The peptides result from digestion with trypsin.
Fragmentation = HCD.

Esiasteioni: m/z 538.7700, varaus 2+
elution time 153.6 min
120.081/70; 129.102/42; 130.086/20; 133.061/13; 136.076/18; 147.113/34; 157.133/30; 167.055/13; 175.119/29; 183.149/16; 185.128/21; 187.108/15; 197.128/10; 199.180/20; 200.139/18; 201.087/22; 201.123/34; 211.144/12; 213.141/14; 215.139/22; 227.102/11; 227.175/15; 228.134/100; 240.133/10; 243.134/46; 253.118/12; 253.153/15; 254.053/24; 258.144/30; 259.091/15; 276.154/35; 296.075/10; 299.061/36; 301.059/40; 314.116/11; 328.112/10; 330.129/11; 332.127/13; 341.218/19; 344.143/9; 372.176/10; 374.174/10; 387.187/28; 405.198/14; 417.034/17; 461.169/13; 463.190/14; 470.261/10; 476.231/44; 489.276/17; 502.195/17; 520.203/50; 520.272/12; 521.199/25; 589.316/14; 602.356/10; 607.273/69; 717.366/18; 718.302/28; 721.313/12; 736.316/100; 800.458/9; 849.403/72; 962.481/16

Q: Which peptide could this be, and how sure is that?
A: {"[Carbamyl]-ALLEMAEEK": "90%"}

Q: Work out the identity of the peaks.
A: 129.10 is y1-H2O; 130.09 is y1-NH3; 147.11 is y1; 199.18 is int(LL-CO); 200.14 is a2; 201.09 is int(AE); 215.14 is int(LE-CO); 227.18 is int(LL); 228.13 is b2; 243.13 is int(LE); 258.14 is y2-H2O; 259.09 is int(EE); 276.15 is y2; 314.12 is int(EMA-H2O); 330.13 is int(AEE); 332.13 is int(EMA); 341.22 is b3; 374.17 is int(LEM); 387.19 is y3-H2O; 405.20 is y3; 461.17 is int(EMAE); 470.26 is b4; 476.23 is y4; 607.27 is y5; 718.30 is y6-H2O; 736.32 is y6; 849.40 is y7; 962.48 is y8